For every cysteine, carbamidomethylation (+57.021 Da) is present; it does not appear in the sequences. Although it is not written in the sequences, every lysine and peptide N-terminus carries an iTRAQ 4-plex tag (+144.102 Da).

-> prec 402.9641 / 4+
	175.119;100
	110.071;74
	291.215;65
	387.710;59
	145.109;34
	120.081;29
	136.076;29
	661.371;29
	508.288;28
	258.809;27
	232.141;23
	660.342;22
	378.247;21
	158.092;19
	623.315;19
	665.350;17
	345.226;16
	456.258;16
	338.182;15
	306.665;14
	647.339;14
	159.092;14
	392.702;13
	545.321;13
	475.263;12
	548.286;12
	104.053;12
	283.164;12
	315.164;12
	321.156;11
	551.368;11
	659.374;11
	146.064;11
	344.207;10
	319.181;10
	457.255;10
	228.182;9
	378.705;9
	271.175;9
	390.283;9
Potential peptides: {"RNYSHALDGLYR": "probable, 90%"}
Mass error: -1.1 ppm
Explained intensity: 42%
Bond coverage: 5 of 11
From protein: Mitochondrial dicarboxylate carrier (Slc25a10, Q9QZD8)
Species: Mus musculus
Explained peaks: y_1 (175.119); Imm-H (110.071); intact tag (145.109); Imm-Y (136.076); y_4 (508.288); y_1-NH3 (158.092); y_5 (623.315); b_4 (665.350); y_2 (338.182); b_4-H2O (647.339); b_5-H2O 2+ (392.702); y_2-NH3 (321.156)

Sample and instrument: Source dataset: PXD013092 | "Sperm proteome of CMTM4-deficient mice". The biological source of the sample is Mus musculus. Recorded for this sample: material: sperm; itraq mix: Cmtm4 knockout and wild type. The peptides come from proteins digested with trypsin. The instrument in this experiment was Q Exactive.